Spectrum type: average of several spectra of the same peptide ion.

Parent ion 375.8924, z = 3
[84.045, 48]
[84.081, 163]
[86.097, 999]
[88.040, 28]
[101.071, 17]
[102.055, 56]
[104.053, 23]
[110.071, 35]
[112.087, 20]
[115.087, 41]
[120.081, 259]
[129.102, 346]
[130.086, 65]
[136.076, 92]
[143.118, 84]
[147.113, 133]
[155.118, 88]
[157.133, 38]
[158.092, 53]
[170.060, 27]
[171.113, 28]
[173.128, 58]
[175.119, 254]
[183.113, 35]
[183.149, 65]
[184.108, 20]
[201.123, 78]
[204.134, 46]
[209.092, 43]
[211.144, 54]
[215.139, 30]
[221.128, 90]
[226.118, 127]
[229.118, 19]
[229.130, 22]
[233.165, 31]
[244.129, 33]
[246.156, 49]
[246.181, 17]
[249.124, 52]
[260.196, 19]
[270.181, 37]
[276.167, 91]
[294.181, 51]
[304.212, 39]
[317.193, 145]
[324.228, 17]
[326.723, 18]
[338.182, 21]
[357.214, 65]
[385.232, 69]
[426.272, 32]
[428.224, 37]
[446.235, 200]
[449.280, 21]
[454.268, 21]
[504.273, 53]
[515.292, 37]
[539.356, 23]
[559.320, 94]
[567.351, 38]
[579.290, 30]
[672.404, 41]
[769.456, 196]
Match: LDKPLLEAAR
How sure: 99%
Modifications: none | Formula: C50H88N14O15 | Monoisotopic mass: 1124.6554 Da | Explained intensity: 57% | Backbone bonds with an ion: 8 of 9 | Protein's organism: Escherichia coli
What each peak is: 84.045 (immonium E-H2O); 84.081 (immonium K-NH3); 86.097 (immonium L/I); 88.040 (immonium D); 102.055 (immonium E); 112.087 (immonium R-NH3); 158.092 (y1-NH3); 175.119 (y1); 183.149 (internal-PL-CO); 201.123 (a2); 211.144 (internal-PL); 229.118 (b2); 229.130 (y2-NH3); 244.129 (internal-DK); 246.156 (y2); 317.193 (y3); 324.228 (internal-PLL); 357.214 (b3); 385.232 (y7(2+)); 426.272 (a4); 428.224 (y4-H2O); 446.235 (y4); 449.280 (y8(2+)); 454.268 (b4); 539.356 (a5); 559.320 (y5); 567.351 (b5); 672.404 (y6); 769.456 (y7)

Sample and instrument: In terms of species, the sample is from Escherichia coli. The fragments were produced by HCD.